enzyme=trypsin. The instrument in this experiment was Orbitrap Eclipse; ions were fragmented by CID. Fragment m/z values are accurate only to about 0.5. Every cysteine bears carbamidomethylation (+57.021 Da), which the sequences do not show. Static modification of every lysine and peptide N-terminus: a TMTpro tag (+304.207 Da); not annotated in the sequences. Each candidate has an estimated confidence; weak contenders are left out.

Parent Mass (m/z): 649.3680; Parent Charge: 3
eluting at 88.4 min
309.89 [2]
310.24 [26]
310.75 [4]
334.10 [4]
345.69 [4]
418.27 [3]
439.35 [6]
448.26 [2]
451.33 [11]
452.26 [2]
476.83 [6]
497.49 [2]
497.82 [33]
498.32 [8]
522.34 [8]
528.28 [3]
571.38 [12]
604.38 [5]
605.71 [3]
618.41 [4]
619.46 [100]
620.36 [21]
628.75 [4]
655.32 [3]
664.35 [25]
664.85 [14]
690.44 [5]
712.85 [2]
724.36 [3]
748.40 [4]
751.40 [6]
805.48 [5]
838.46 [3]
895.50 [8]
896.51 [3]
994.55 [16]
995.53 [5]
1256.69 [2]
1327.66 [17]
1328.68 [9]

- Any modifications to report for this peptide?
  No modifications to list.

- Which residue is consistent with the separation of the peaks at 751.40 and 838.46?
  The match is serine (S): gap 87.06, residue mass 87.03.

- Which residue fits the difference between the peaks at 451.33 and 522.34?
  The gap is 71.01, which matches alanine (A), residue mass 71.04.

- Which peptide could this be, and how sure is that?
  LGEFSGVFDAPAK, 99%

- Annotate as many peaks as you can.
  - y3, 619.46
- b7^2, 497.82
- y3^2, 310.24
- b10^2, 664.35
- y3+i, 620.36
- b10, 1327.66
- b7, 994.55
- b8^2, 571.38
- y1, 451.33
- b10+i, 1328.68
- b6, 895.50
- y2, 522.34
- b6-H2O^2, 439.35
- b4, 751.40
- y6^2, 476.83
- y5, 805.48
- b7+i, 995.53
- b3, 604.38
- y4, 690.44
- b9^2, 628.75
- b12^2, 748.40
- y4^2, 345.69
- b1, 418.27
- b5, 838.46
- b10-H2O^2, 655.32
- b6+i, 896.51
- b11^2, 712.85
- y1+i, 452.26
- b9, 1256.69
- b6^2, 448.26

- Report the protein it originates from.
  Uncharacterized protein (KY5_6639c, A0A291QJF8), residues 62 to 74.